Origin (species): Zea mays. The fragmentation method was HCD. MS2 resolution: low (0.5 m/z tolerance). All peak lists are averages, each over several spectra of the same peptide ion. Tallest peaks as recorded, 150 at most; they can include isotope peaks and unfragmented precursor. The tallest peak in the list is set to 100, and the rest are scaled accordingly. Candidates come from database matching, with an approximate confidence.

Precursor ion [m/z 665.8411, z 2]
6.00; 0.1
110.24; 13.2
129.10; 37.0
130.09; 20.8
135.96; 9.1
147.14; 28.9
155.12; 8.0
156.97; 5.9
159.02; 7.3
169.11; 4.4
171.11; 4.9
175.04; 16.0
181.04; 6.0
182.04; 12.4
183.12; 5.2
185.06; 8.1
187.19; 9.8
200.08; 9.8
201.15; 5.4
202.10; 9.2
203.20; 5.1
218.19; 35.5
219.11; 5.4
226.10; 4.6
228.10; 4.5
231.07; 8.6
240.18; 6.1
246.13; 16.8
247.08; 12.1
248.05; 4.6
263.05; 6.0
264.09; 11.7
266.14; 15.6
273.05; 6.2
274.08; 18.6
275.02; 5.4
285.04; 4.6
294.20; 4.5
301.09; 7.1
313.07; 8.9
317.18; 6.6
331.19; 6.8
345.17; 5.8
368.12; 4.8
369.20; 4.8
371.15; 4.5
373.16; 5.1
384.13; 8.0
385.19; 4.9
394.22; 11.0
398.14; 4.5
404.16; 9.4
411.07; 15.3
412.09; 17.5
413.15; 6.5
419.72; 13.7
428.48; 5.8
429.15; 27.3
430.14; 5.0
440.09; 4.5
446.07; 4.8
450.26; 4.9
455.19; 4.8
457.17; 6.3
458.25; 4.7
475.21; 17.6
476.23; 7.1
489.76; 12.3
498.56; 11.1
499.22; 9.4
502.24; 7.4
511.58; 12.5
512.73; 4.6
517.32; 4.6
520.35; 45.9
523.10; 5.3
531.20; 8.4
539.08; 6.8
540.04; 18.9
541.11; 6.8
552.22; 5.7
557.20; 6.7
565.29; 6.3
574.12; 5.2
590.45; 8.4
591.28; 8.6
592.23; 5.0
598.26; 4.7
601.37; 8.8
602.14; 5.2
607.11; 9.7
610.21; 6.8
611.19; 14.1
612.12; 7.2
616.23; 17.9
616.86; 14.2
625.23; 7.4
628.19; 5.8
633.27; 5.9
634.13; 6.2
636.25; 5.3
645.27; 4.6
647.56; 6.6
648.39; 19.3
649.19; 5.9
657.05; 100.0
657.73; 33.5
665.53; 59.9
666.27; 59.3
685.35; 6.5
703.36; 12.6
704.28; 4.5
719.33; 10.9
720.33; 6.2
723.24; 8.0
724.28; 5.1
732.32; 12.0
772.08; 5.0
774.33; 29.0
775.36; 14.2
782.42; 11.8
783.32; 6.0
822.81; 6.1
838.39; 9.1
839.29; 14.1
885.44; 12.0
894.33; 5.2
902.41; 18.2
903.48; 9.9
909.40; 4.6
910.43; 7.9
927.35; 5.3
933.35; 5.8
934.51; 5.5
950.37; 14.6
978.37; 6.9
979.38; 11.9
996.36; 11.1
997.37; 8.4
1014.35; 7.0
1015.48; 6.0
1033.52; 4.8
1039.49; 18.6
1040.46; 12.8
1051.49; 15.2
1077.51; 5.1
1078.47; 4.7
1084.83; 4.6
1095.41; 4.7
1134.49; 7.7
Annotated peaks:
657.05	prec-H2O 2+
520.35	y10 2+
129.10	y1-H2O
218.19	y2
657.73	prec-NH3 2+
774.33	y8
147.14	y1
429.15	b3
1039.49	y10
274.08	b2-H2O
902.41	y9
475.21	y5
412.09	b3-NH3
411.07	b3-H2O
775.36	y8 M+1
839.29	b7-NH3
611.19	b5-NH3
1040.46	y10 M+1
703.36	y7
885.44	y9-NH3
264.09	a2
996.36	b9-H2O
903.48	y9 M+1
200.08	y2-H2O
404.16	y4
838.39	b7-H2O
135.96	Y immonium
723.24	b6-H2O
910.43	b8-NH3
612.12	b5-NH3 M+1
476.23	y5 M+1
1014.35	b9
610.21	b5-H2O
539.08	b4-H2O
557.20	b4
317.18	y3
413.15	b3-NH3 M+1
685.35	y7-H2O
457.17	y5-H2O
628.19	b5
927.35	b8
430.14	b3 M+1
1095.41	b10-H2O
909.40	b8-H2O
704.28	y7 M+1
ID: QYHQALDASVAK
Confidence: 0.99
Modified residues: none | Formula: C58H91N17O19 | Intensity explained: 44% | Bonds covered: 9 of 11